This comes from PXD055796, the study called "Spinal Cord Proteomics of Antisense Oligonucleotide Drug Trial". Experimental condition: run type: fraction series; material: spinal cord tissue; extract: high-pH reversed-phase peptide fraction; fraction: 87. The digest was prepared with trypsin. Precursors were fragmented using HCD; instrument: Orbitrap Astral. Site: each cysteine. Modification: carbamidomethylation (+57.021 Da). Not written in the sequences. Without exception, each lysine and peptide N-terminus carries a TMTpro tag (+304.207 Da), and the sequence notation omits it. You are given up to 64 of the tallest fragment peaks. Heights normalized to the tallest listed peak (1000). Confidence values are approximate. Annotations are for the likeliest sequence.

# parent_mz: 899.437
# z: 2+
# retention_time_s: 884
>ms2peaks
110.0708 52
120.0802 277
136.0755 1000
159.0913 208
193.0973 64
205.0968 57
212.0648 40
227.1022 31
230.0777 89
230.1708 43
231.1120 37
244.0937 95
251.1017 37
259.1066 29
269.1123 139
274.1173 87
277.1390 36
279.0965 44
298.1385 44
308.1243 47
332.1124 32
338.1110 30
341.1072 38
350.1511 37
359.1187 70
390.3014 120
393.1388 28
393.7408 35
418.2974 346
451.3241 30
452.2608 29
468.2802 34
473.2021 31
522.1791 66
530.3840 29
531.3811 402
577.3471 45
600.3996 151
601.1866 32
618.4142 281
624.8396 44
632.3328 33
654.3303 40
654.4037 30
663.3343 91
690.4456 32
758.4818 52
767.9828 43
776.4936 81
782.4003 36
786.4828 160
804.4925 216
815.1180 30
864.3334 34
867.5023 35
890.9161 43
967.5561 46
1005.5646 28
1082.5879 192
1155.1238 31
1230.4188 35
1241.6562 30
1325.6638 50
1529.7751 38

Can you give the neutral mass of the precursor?
It is 1796.859 Da, since (m/z − 1.00728) × 2 gives that value.

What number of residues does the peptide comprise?
The peptide has 12 residues.

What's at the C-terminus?
The residue is serine (S).

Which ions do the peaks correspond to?
mz,ion
269.1123,y2
473.2021,y4
418.2974,b1
531.3811,b2
618.4142,b3
804.4925,b4
967.5561,b5
1082.5879,b6
1325.6638,b8
251.1017,y2-H2O
308.1243,y3-H2O
600.3996,b3-H2O
786.4828,b4-H2O
390.3014,a1
776.4936,a4
890.9161,precursor-NH3²⁺
205.0968,int(FG)
230.0777,int(DN)
244.0937,int(NE)
274.1173,int(SW)
279.0965,int(YD)
341.1072,int(DNE-H2O)
350.1511,int(WY)
359.1187,int(DNE)
393.1388,int(YDN)
522.1791,int(YDNE)
120.0802,imm. F
136.0755,imm. Y
159.0913,imm. W

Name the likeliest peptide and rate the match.
LISWYDNEFGYS, probability 0.99